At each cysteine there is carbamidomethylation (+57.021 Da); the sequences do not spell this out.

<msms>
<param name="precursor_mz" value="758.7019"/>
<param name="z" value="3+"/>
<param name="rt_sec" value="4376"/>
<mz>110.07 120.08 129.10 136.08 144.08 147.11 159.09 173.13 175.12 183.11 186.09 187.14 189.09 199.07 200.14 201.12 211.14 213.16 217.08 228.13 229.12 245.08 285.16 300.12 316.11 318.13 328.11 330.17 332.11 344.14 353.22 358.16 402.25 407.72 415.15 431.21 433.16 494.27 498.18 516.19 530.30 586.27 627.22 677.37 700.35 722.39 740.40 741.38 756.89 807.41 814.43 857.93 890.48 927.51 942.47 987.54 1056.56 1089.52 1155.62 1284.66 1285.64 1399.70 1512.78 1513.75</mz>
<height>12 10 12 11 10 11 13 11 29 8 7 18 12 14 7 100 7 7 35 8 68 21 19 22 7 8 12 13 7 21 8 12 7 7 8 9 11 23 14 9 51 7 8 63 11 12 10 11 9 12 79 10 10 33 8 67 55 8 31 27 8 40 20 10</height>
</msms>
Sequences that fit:
* VEDTDTTLDEVELHFGAQVR - high
Mods: none; Calculated monoisotopic mass: 2273.0812 Da; Precursor error: +1.2 ppm; Intensity explained: 70%; Backbone bonds with an ion: 15 of 19; Protein: Guanosine-3',5'-bis(diphosphate) 3'-pyrophosphohydrolase MESH1 (HDDC3, Q8N4P3); Taxon: Homo sapiens; Precursor neutral mass: 2273.084 Da; Residues whose order the peaks leave open: V1-E2, T4-D5, G16-A17, Q18-V19
Labelled peaks:
175.12: y1+
402.25: y3+
530.30: y5+
677.37: y6+
814.43: y7+
407.72: y7++
927.51: y8+
1056.56: y9+
1155.62: y10+
1284.66: y11+
1399.70: y12+
700.35: y12++
1512.78: y13+
756.89: y13++
807.41: y14++
857.93: y15++
229.12: b2+
344.14: b3+
201.12: a2+
189.09: int DT-CO
199.07: int DT-H2O
200.14: int QV-CO
217.08: int DT
228.13: int QV
245.08: int ED
300.12: int TDT-H2O
318.13: int TDT
330.17: int TLD
332.11: int DTD
358.16: int LDE
431.21: int DTTL
433.16: int DTDT
110.07: imm(H)
120.08: imm(F)

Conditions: Organism of origin: Homo sapiens. The sample: clinical group: histologically normal; time: adult; material: B cells; extract: basic reversed-phase peptide fractionation; method: basic reversed-phase fractionation, LTQ Orbitrap Elite; fraction: 03. The method of fragmentation was HCD.